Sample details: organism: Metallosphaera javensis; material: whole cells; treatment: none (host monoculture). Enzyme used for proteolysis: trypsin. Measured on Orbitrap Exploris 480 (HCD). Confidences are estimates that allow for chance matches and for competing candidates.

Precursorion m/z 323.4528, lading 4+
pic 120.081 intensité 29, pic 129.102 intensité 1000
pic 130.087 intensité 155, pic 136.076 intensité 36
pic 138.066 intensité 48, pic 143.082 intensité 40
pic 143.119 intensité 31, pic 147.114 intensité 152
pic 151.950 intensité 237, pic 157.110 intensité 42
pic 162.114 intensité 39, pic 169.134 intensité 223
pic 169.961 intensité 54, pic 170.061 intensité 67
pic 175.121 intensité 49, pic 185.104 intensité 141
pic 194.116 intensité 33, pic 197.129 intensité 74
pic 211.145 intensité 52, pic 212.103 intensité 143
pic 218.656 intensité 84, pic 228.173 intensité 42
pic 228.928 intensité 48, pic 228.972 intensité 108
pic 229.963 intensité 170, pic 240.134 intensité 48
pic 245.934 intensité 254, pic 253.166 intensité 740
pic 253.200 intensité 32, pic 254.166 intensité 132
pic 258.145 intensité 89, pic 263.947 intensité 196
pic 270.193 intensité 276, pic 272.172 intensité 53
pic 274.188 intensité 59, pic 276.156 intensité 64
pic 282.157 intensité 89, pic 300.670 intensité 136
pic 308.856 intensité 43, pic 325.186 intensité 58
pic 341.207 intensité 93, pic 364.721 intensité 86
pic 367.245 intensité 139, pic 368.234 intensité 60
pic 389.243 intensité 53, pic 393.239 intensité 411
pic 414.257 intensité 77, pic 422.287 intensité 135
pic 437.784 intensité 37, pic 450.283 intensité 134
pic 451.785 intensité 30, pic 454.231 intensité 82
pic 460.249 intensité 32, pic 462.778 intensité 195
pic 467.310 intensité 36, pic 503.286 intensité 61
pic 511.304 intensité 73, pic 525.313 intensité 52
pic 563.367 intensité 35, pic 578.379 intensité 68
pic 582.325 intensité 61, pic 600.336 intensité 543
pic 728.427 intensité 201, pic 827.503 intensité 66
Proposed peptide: IRPPVKPNLEK
ID confidence: near certain, 99%
PTMs: none | Elemental formula: C59H103N17O15 | Bonds covered: 10 of 10 | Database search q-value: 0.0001 | Neutral mass: 1289.782 Da | Stretches of unproven order: none
Labelled peaks:
129.102	y1-H2O+
130.087	y1-NH3+
147.114	y1+
169.134	int(PV-CO)
175.121	b3-H2O++
197.129	int(PV)
212.103	int(PN)
228.173	int(VK)
253.166	b2-NH3+
258.145	y2-H2O+
270.193	b2+
276.156	y2+
300.670	y5++
308.856	y8+++
325.186	int(PNL)
341.207	y9+++
364.721	y6++
367.245	b3+
389.243	y3+
393.239	y10+++
414.257	y7++
450.283	int(RPPV)
451.785	b8++
454.231	int(PNLE)
462.778	y8++
503.286	y4+
511.304	y9++
563.367	b5+
582.325	y5-H2O+
600.336	y5+
728.427	y6+
827.503	y7+